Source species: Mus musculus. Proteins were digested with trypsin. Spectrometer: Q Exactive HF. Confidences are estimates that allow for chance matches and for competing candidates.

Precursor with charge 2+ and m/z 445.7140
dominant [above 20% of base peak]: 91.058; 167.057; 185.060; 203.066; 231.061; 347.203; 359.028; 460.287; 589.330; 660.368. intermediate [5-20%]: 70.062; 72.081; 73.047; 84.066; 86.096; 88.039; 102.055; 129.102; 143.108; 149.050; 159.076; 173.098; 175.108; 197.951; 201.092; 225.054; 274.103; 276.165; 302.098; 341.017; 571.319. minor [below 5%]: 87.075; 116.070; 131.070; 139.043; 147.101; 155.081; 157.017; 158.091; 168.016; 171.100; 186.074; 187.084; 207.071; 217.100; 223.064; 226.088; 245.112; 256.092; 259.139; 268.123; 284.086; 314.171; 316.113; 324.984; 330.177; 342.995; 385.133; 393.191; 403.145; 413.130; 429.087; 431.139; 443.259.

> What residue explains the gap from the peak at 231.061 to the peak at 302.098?
A difference of 71.037 is observed; it matches alanine (A), residue mass 71.037.

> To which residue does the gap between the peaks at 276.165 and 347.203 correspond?
The peaks are 71.038 apart, matching alanine (A) with residue mass 71.037.

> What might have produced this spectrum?
1. DDAELATR	0.99

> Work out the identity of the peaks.
imm. L/I	86.10
a1	88.04
imm. E	102.06
y1-NH3	158.09
a2	203.07
b2	231.06
y2-NH3	259.14
a3	274.10
y2	276.17
b3-H2O	284.09
b3	302.10
AEL internal	314.17
DAE internal	316.11
y3-NH3	330.18
y3	347.20
a4	403.15
b4-H2O	413.13
b4	431.14
y4-NH3	443.26
y4	460.29
y5-H2O	571.32
y5	589.33
y6	660.37

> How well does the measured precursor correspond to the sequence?
m/z calculated: 445.7143. Resulting error: -0.8 ppm.

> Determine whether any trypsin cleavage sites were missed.
Zero missed sites.

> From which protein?
Junction plakoglobin (Jup, Q02257), residues 135 to 142; number of other genes with the same peptide: 1.